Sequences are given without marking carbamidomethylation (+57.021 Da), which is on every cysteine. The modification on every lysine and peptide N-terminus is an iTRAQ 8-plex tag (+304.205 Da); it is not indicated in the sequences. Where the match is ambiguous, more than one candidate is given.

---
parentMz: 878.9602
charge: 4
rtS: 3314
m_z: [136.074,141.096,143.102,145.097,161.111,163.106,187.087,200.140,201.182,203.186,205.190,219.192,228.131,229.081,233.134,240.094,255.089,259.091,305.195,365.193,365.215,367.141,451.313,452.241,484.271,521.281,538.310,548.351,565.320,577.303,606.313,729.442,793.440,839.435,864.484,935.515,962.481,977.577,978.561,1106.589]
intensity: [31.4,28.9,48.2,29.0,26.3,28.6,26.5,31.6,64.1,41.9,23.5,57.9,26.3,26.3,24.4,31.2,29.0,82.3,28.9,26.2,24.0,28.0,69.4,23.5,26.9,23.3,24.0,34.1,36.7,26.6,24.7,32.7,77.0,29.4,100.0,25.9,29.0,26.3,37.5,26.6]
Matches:
  M(ox)ILDAIEQVGGIYVVTADHGNAEDMVK	tentative
Neutral mass: 3511.812 Da
Matched peaks: {"451.31": "y1", "452.24": "b1", "565.32": "b2", "793.44": "b4", "864.48": "b5", "977.58": "b6", "1106.59": "b7", "729.44": "b4-CH4SO", "228.13": "internal GGI", "136.07": "Imm-Y"}

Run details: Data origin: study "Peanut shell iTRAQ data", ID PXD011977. This one is from Arachis hypogaea. Experimental condition: run type: fraction series; material: shell; extract: high-pH reversed-phase peptide fraction; itraq channels: mixed treatment conditions. Digest: trypsin. The mass spectrometer used for acquisition was TripleTOF 5600.